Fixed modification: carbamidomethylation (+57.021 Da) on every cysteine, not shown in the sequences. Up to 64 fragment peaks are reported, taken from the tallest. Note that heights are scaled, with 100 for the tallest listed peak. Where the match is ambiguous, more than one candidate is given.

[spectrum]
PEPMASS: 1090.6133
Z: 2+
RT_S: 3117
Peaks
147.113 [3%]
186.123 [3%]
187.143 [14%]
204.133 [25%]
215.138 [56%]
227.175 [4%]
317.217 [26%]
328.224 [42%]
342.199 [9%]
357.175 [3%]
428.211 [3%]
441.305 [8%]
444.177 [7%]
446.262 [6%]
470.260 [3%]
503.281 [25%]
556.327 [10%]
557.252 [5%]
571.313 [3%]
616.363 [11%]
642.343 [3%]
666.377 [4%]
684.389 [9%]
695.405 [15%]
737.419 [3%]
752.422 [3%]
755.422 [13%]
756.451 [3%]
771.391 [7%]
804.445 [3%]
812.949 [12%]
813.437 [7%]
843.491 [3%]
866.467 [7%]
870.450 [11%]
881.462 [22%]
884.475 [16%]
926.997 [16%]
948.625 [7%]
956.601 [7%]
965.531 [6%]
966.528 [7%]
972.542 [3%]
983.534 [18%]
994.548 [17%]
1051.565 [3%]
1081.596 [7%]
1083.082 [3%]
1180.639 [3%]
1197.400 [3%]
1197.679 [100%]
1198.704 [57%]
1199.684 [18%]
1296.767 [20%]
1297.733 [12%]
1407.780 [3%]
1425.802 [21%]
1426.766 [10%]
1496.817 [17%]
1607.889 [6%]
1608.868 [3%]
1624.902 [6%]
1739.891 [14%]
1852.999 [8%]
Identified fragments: {"y1 +K": 147.113, "y2 +G": 204.133, "y3 +I": 317.217, "y4 +E": 446.262, "y5 +G": 503.281, "y6 +L": 616.363, "y8 +NL": 843.491, "y9 +E": 972.542, "y11 +PK": 1197.679, "y12 +V": 1296.767, "y13 +E": 1425.802, "y14 +A": 1496.817, "y15 +Q": 1624.902, "y15^2": 812.949, "y16 +D": 1739.891, "y16^2": 870.450, "y17 +L": 1852.999, "y17^2": 926.997, "b2 +TL": 215.138, "b3 +I": 328.224, "b4 +L": 441.305, "b5 +D": 556.327, "b6 +Q": 684.389, "b7 +A": 755.422, "b8 +E": 884.475, "b9 +V": 983.534, "y2-18": 186.123, "y11-17": 1180.639, "y13-18": 1407.780, "y15-17": 1607.889, "y15-17^2": 804.445, "b6-18": 666.377, "b7-18": 737.419, "b8-18": 866.467, "b9-18": 965.531, "b9-17": 966.528, "a2": 187.143, "precursor-18^2": 1081.596, "int LI": 227.175, "int ILD": 342.199, "int LDQ": 357.175, "int LDQA": 428.211, "int ILDQ": 470.260, "int PKENLL": 695.405}
Interpretation: TLILDQAEVPKENLLGEIGK (prob. 99%)
PTMs: none; Molecular formula: C97H166N24O32; Calculated monoisotopic mass: 2179.2100 Da; Mass error: +0.9 ppm; Backbone bonds with an ion: 16 of 19; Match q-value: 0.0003

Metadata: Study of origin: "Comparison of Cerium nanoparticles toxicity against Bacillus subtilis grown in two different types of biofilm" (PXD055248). This sample is of Bacillus subtilis origin. Sample details: strain: NCIB3610. The digesting enzyme was trypsin. Instrument = Q Exactive.